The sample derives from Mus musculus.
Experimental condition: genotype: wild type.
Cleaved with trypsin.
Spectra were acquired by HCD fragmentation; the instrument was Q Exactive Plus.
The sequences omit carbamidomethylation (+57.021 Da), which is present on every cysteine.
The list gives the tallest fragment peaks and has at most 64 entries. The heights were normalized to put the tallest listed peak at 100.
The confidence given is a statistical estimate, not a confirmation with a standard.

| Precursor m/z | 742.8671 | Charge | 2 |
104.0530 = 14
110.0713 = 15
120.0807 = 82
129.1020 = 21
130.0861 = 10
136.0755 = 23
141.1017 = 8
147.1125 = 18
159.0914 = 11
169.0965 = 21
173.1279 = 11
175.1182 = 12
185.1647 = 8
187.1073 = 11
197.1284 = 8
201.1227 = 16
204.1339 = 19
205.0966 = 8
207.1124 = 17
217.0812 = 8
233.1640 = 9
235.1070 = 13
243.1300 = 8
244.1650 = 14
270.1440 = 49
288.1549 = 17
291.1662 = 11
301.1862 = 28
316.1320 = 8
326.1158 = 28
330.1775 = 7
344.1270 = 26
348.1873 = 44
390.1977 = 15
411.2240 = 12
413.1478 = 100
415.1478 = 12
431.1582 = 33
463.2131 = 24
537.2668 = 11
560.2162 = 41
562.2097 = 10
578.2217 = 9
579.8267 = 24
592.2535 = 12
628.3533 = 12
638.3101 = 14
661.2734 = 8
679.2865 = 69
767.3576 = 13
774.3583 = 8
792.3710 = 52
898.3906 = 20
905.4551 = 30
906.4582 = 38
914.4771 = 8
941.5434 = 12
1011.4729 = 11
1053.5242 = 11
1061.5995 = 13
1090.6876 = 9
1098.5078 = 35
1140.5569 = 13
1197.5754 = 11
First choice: SSLVSLMETFNEK (confidence 99%)
Chemical formula: C64H105N15O23S
Monoisotopic mass: 1483.7228 Da
Intensity explained: 26%
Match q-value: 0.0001
Organism: Mus musculus
Measured neutral mass: 1483.720 Da
Fragment matches: 104.05 = imm M, 120.08 = imm F, 129.10 = y1-H2O, 130.09 = y1-NH3, 147.11 = y1, 270.14 = b3-H2O, 288.15 = b3, 390.20 = y3, 537.27 = y4, 638.31 = y5, 767.36 = y6, 898.39 = y7, 1011.47 = y8, 1098.51 = y9, 1197.58 = y10